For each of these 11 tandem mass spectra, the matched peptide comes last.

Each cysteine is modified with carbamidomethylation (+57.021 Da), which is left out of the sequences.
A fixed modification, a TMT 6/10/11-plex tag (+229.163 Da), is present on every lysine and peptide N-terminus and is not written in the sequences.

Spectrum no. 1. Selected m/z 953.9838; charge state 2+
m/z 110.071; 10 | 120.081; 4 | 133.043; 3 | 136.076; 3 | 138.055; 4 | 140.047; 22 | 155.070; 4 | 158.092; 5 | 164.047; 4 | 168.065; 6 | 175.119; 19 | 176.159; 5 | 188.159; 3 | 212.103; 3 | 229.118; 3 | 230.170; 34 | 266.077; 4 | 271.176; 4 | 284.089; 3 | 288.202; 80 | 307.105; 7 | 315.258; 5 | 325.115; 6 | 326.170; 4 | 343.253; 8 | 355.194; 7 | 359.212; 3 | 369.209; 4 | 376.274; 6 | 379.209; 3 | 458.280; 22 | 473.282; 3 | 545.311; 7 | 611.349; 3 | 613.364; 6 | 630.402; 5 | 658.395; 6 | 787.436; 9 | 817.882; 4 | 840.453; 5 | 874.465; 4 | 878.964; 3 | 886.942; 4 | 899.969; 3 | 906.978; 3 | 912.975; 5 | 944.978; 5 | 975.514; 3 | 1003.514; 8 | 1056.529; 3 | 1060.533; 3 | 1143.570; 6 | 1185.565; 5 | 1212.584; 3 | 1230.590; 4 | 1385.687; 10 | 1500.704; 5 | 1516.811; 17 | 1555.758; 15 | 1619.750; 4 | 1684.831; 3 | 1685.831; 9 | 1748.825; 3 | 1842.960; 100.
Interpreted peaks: y1+ (175.12), y2+ (288.20), y5+ (613.36), b1+ (343.25), b2+ (458.28), b3+ (545.31), b4+ (658.40), b5+ (787.44), b6+ (874.47), b7+ (1003.51), b8+ (1060.53), b13+ (1619.75), y1-NH3+ (158.09), y2-NH3+ (271.18), y8-CH4SO+ (840.45), y10-CH4SO+ (1056.53), y11-CH4SO+ (1185.57), y13-CH4SO+ (1385.69), y14-CH4SO+ (1500.70), b9-CH4SO+ (1143.57), b13-CH4SO+ (1555.76), a1+ (315.26), a4+ (630.40), a7+ (975.51), precursor-H2O++ (944.98), internal-PLD (326.17), intact tag (230.17)
Rank 1: LDSIESEGM(ox)SPLDLR (confidence 99%)

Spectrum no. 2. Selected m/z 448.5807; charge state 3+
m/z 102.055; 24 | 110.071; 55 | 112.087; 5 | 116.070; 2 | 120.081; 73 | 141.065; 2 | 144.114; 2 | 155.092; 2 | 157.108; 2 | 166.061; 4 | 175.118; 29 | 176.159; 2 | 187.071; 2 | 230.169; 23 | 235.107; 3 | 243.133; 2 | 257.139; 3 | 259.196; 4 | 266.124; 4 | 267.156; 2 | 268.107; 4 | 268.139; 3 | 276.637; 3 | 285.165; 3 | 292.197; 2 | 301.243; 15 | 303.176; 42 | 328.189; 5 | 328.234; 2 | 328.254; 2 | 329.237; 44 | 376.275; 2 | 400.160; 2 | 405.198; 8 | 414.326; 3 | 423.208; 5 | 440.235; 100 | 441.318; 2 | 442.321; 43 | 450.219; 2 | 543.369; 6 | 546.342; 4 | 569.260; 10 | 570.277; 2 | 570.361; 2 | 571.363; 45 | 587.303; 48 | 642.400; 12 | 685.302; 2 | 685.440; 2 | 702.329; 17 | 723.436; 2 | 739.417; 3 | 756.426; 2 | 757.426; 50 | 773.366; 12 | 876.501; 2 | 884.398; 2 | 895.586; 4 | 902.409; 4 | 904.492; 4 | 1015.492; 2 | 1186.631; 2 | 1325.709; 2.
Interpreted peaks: y1+ (175.12), y2+ (303.18), y3+ (440.24), y4+ (587.30), y5+ (702.33), y6+ (773.37), y7+ (902.41), y8+ (1015.49), b1+ (329.24), b2+ (442.32), b3+ (571.36), b4+ (642.40), b5+ (757.43), b6+ (904.49), y1-H2O+ (157.11), y2-H2O+ (285.17), y3-NH3+ (423.21), y4-NH3+ (570.28), y5-NH3+ (685.30), y7-H2O+ (884.40), b5-H2O+ (739.42), a1+ (301.24), a2+ (414.33), a3+ (543.37), a6+ (876.50), internal-AD (187.07), internal-LE (243.13), internal-HQ (266.12), internal-DFH (400.16), Imm-E (102.06), Imm-H (110.07), Imm-R-NH3 (112.09), Imm-F (120.08), intact tag (230.17)
Rank 1: VLEADFHQR (confidence 99%)

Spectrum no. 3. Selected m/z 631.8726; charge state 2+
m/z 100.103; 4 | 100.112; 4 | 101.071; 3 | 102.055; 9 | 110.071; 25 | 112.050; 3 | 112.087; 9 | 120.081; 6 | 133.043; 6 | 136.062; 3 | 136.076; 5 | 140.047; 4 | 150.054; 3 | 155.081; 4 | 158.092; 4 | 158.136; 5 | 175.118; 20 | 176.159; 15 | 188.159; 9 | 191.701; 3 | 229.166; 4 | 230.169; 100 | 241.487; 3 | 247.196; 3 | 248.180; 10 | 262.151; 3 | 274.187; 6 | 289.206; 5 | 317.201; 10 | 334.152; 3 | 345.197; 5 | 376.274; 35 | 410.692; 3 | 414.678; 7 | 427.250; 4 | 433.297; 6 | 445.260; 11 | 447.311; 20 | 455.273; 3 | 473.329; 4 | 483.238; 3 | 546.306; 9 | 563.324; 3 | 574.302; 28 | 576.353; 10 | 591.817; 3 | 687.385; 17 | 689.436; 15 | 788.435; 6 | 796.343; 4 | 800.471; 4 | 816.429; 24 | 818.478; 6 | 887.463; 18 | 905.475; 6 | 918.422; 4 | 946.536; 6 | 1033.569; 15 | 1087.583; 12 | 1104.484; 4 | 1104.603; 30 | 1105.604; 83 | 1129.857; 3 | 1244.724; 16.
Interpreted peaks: y1+ (376.27), y2+ (447.31), y3+ (576.35), y4+ (689.44), y5+ (818.48), y6+ (946.54), b1+ (317.20), b2+ (445.26), b3+ (574.30), b4+ (687.39), b5+ (816.43), b6+ (887.46), y5-H2O+ (800.47), b2-H2O+ (427.25), a1+ (289.21), a3+ (546.31), a5+ (788.44), Imm-Q (101.07), Imm-E (102.06), intact tag (230.17)
Rank 1: SQELEAK (confidence 99%)

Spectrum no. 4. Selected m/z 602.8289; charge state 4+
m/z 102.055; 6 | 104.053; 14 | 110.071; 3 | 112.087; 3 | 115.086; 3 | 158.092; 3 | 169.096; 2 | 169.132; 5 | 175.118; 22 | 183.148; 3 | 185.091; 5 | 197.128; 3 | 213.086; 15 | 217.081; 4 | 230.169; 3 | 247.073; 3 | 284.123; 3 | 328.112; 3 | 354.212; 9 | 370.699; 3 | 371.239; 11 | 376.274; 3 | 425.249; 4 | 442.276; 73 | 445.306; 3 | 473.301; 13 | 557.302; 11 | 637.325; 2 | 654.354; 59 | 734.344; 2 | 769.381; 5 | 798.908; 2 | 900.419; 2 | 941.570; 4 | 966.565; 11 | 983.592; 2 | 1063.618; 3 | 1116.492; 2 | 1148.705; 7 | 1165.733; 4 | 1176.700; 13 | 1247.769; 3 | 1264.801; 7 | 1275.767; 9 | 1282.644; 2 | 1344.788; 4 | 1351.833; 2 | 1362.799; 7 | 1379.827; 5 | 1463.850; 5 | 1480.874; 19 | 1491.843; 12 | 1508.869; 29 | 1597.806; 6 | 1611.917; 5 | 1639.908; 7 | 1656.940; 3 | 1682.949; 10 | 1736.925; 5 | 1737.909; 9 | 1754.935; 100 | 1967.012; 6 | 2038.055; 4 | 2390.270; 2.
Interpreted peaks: y1+ (175.12), y3+ (371.24), y4+ (442.28), y5+ (557.30), y6+ (654.35), y7+ (769.38), y8+ (900.42), y10+ (1116.49), b2+ (473.30), b7+ (983.59), b11+ (1379.83), b12+ (1508.87), b13+ (1639.91), b14+ (1754.94), b16+ (1967.01), b17+ (2038.06), y1-NH3+ (158.09), y3-NH3+ (354.21), y4-NH3+ (425.25), y6-NH3+ (637.33), b7-NH3+ (966.57), b8-NH3+ (1063.62), b9-NH3+ (1176.70), b10-NH3+ (1275.77), b11-NH3+ (1362.80), b12-NH3+ (1491.84), b14-H2O+ (1736.93), b14-NH3+ (1737.91), a2+ (445.31), a11+ (1351.83), a12+ (1480.87), a13+ (1611.92), internal-AP (169.10), internal-PV-CO (169.13), internal-DP-CO (185.09), internal-PV (197.13), internal-DP (213.09), internal-SE (217.08), internal-MD (247.07), internal-PDA (284.12), internal-DPD (328.11), Imm-E (102.06), Imm-M (104.05), Imm-R-NH3 (112.09), intact tag (230.17)
Rank 1: SRPGSLRPIVSEMDPDAPVR (confidence 99%)

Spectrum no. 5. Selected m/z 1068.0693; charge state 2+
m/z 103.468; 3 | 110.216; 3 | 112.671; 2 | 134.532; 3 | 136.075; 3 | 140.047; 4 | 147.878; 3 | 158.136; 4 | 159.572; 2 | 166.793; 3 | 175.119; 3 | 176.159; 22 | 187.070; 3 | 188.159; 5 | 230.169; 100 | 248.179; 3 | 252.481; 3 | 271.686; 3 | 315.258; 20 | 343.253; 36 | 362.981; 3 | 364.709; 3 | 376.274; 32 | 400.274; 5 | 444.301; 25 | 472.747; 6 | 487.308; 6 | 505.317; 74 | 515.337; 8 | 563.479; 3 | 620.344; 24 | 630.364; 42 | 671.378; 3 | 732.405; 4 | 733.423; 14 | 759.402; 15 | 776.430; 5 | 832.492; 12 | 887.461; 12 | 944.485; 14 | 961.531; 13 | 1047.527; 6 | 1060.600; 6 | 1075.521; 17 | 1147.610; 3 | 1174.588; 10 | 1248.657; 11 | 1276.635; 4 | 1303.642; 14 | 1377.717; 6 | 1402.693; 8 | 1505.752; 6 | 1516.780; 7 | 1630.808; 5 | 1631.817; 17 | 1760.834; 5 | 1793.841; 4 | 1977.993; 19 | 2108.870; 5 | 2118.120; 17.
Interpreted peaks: y1+ (376.27), y2+ (505.32), y3+ (620.34), y4+ (733.42), y5+ (832.49), y6+ (961.53), y7+ (1060.60), y9+ (1248.66), y11+ (1505.75), b1+ (343.25), b2+ (444.30), b3+ (515.34), b4+ (630.36), b5+ (759.40), b6+ (887.46), b7+ (944.49), b8+ (1075.52), b9+ (1174.59), b10+ (1303.64), b11+ (1402.69), b13+ (1630.81), y2-H2O+ (487.31), a1+ (315.26), a8+ (1047.53), internal-AD (187.07), intact tag (230.17)
Rank 1: LTADEQGMVEVIDEK (confidence 99%)

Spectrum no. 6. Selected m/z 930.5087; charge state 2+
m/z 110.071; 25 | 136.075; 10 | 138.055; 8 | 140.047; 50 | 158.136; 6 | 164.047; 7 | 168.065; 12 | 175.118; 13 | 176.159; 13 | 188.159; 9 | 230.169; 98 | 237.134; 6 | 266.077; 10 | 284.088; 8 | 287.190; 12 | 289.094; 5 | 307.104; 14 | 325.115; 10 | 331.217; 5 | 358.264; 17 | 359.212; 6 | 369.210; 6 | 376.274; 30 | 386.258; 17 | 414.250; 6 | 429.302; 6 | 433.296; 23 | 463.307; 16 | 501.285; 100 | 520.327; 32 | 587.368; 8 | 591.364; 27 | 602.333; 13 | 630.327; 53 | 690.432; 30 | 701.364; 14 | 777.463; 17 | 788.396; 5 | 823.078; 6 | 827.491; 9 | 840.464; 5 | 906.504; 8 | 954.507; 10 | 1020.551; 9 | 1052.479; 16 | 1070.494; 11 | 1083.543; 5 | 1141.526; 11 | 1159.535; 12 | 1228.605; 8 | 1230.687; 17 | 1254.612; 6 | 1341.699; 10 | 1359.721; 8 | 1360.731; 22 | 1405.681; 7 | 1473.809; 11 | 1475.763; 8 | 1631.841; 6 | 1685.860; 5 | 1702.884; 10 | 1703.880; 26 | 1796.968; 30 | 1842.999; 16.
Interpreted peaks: y1+ (376.27), y2+ (433.30), y3+ (520.33), y5+ (690.43), y6+ (777.46), y7+ (906.50), y8+ (1020.55), y10+ (1230.69), y11+ (1359.72), b1+ (287.19), b2+ (386.26), b3+ (501.29), b4+ (630.33), b6+ (840.46), b7+ (954.51), b8+ (1083.54), a2+ (358.26), a4+ (602.33), intact tag (230.17)
Rank 1: GVDEPLNESGISGK (confidence 99%)

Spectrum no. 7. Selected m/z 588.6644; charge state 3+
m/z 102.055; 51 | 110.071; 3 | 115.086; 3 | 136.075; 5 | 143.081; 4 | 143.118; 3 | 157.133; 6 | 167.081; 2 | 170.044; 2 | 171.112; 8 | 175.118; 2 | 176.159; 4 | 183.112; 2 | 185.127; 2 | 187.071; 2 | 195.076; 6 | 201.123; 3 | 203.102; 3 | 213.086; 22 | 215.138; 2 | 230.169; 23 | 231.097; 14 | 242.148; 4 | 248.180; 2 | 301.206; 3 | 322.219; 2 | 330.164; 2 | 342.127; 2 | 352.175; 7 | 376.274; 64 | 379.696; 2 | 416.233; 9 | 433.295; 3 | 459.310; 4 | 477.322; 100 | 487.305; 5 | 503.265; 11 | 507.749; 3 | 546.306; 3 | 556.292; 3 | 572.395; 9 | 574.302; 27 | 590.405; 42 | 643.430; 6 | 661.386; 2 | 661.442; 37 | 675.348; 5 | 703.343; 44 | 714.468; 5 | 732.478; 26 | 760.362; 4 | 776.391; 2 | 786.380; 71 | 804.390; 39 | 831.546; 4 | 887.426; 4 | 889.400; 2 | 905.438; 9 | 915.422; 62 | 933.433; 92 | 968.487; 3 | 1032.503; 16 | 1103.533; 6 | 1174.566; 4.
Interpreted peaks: y1+ (376.27), y2+ (477.32), y3+ (590.41), y4+ (661.44), y5+ (732.48), y6+ (831.55), b1+ (301.21), b2+ (416.23), b3+ (503.27), b4+ (574.30), b5+ (703.34), b6+ (804.39), b7+ (933.43), b8+ (1032.50), b9+ (1103.53), b10+ (1174.57), y2-H2O+ (459.31), y3-H2O+ (572.40), y4-H2O+ (643.43), y4-H2O++ (322.22), y5-H2O+ (714.47), b4-H2O+ (556.29), b6-H2O+ (786.38), b7-H2O+ (915.42), a4+ (546.31), a5+ (675.35), a6+ (776.39), a7+ (905.44), internal-AA-CO (115.09), internal-AA (143.08), internal-VA-CO (143.12), internal-AL-CO (157.13), internal-VA (171.11), internal-AL (185.13), internal-ET-CO (203.10), internal-ET-H2O (213.09), internal-LT (215.14), internal-ET (231.10), internal-VAA (242.15), internal-TEV (330.16), Imm-E (102.06), intact tag (230.17)
Rank 1: ADSAETEVAALTK (confidence 99%)

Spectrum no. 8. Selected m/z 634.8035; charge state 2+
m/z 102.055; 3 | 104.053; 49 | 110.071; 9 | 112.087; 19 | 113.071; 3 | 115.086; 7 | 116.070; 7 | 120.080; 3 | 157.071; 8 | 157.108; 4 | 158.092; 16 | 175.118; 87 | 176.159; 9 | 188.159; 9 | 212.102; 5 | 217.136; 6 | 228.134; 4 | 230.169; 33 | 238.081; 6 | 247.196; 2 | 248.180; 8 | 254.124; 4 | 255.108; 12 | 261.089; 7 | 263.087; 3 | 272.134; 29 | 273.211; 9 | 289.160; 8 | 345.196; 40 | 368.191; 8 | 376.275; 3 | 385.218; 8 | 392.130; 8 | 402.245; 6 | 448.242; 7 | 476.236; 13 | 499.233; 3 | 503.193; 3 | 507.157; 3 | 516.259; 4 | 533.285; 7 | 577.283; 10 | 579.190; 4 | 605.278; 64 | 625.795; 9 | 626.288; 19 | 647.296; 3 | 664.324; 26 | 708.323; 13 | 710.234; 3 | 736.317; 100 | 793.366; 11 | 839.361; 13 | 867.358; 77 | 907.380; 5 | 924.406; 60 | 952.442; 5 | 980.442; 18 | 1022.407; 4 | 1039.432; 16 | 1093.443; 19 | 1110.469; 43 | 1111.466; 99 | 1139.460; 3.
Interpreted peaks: y1+ (175.12), y2+ (289.16), y3+ (402.25), y4+ (533.29), y5+ (664.32), y6+ (793.37), y7+ (924.41), b1+ (345.20), b2+ (476.24), b3+ (605.28), b4+ (736.32), b5+ (867.36), b6+ (980.44), y1-H2O+ (157.11), y1-NH3+ (158.09), y2-NH3+ (272.13), y3-NH3+ (385.22), y4-NH3+ (516.26), y5-NH3+ (647.30), y7-NH3+ (907.38), a2+ (448.24), a3+ (577.28), a4+ (708.32), a5+ (839.36), a6+ (952.44), precursor-H2O++ (625.80), precursor-NH3++ (626.29), internal-LN (228.13), internal-ME (261.09), internal-MM (263.09), internal-MEM (392.13), Imm-E (102.06), Imm-M (104.05), Imm-R-NH3 (112.09), intact tag (230.17)
Rank 1: DMEMMLNR (confidence 99%)

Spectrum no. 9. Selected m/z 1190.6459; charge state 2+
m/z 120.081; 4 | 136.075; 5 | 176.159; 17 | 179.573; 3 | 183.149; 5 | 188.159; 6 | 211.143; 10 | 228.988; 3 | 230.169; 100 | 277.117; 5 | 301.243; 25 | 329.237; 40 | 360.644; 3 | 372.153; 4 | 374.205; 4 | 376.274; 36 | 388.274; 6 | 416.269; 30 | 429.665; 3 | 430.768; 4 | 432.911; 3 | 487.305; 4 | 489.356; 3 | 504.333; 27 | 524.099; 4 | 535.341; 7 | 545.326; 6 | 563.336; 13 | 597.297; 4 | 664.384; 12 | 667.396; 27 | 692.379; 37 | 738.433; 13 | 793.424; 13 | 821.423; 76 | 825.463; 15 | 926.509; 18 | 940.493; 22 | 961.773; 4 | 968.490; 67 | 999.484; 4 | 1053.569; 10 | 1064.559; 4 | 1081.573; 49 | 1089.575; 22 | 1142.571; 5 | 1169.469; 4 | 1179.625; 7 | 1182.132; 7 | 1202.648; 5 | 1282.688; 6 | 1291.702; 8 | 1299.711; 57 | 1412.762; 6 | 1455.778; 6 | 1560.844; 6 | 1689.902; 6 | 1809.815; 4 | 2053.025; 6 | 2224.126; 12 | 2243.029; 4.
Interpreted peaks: y1+ (376.27), y2+ (504.33), y3+ (667.40), y4+ (738.43), y5+ (825.46), y6+ (926.51), y7+ (1089.58), y8+ (1202.65), y9+ (1299.71), b1+ (329.24), b2+ (416.27), b3+ (563.34), b4+ (692.38), b5+ (821.42), b6+ (968.49), b7+ (1081.57), b9+ (1291.70), y2-NH3+ (487.31), y9-NH3+ (1282.69), b3-H2O+ (545.33), a1+ (301.24), a2+ (388.27), a3+ (535.34), a4+ (664.38), a5+ (793.42), a6+ (940.49), precursor-NH3++ (1182.13), internal-LP-CO (183.15), internal-LP (211.14), internal-FE (277.12), internal-PIY (374.21), Imm-F (120.08), Imm-Y (136.08), intact tag (230.17)
Rank 1: VSFEEFLPIYTSAYQK (confidence 99%)

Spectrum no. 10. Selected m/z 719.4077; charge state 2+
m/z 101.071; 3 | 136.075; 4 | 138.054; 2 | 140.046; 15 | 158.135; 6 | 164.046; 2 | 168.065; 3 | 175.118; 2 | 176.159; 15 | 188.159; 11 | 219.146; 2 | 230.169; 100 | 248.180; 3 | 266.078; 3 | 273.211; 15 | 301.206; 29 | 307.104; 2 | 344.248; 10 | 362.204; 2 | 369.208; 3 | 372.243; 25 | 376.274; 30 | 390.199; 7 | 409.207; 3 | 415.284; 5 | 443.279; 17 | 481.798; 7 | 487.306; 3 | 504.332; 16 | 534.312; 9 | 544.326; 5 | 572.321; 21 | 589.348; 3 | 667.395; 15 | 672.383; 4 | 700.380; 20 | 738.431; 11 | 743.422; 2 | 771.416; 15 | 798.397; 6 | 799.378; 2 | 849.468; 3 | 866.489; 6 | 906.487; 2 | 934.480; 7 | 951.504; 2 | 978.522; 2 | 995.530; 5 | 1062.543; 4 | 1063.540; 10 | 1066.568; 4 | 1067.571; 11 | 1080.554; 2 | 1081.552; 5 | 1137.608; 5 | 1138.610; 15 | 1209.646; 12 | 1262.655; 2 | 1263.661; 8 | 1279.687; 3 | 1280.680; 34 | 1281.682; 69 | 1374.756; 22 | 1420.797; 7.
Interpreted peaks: y1+ (376.27), y2+ (504.33), y3+ (667.40), y4+ (738.43), y5+ (866.49), y6+ (995.53), y7+ (1066.57), y8+ (1137.61), b1+ (301.21), b2+ (372.24), b3+ (443.28), b4+ (572.32), b5+ (700.38), b6+ (771.42), b7+ (934.48), b8+ (1062.54), y2-NH3+ (487.31), y5-NH3+ (849.47), a1+ (273.21), a2+ (344.25), a3+ (415.28), a4+ (544.33), a5+ (672.38), a6+ (743.42), a7+ (906.49), Imm-Q (101.07), Imm-Y (136.08), intact tag (230.17)
Rank 1: AAAEQAYQK (confidence 99%)

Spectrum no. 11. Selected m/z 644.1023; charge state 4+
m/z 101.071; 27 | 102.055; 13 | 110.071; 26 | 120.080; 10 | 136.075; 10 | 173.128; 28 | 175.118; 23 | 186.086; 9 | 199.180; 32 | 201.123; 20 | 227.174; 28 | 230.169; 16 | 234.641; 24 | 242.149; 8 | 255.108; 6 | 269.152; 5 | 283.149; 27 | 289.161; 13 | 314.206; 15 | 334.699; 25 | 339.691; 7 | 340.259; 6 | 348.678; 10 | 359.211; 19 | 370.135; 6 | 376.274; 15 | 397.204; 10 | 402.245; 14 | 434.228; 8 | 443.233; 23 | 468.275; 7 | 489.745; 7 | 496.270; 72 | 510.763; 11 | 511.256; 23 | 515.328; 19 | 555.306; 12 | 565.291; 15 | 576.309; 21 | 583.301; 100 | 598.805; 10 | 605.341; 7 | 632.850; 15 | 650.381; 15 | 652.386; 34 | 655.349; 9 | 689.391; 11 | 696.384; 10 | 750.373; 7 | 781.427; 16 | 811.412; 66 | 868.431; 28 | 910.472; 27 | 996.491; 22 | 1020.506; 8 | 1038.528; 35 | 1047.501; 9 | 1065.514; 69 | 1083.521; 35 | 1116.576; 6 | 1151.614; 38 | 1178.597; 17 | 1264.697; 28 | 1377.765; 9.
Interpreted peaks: y1+ (175.12), y2+ (289.16), y3+ (402.25), y4+ (515.33), y5+ (652.39), y6+ (781.43), y7+ (910.47), y8+ (1038.53), y9+ (1151.61), y9++ (576.31), y10+ (1264.70), y10++ (632.85), y11++ (689.39), b1+ (359.21), b2+ (496.27), b3+ (583.30), b4+ (696.38), b5+ (811.41), b6+ (868.43), b7+ (996.49), b8+ (1083.52), b9++ (598.81), b10++ (655.35), y8-H2O++ (510.76), y8-NH3++ (511.26), b3-H2O+ (565.29), b3-H2O++ (283.15), b4-H2O++ (339.69), b5-H2O++ (397.20), b7-H2O++ (489.75), b8-H2O+ (1065.51), b9-H2O+ (1178.60), a2+ (468.28), a3+ (555.31), internal-SI-CO (173.13), internal-GQ (186.09), internal-LI-CO (199.18), internal-SI (201.12), internal-LI (227.17), internal-LQ (242.15), internal-SLI (314.21), internal-LIL (340.26), Imm-Q (101.07), Imm-E (102.06), Imm-H (110.07), intact tag (230.17)
Rank 1: EHSIDGQSLILLQEEHLLNR (confidence 99%)

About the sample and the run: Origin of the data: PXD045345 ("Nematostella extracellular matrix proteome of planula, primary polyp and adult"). Sample from Nematostella vectensis. Enzymatic digestion was performed using trypsin. Acquired on Q Exactive.